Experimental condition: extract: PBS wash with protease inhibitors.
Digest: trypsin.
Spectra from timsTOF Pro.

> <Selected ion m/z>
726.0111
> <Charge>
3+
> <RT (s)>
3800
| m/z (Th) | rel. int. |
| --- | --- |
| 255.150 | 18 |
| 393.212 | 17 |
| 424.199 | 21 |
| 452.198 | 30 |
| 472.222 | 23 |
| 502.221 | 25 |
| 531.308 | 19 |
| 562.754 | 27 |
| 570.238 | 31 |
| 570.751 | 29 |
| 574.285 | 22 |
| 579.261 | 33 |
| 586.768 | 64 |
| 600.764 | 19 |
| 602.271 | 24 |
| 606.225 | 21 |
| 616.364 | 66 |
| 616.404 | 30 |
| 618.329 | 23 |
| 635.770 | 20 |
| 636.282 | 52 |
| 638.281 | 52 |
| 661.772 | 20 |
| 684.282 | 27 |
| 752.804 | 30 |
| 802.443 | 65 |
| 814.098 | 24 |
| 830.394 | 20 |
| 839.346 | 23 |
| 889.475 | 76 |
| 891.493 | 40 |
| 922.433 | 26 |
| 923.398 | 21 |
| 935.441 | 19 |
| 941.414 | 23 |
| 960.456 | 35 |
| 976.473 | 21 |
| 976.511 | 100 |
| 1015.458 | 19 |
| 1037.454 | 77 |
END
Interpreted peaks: -
Top hit: no reliable match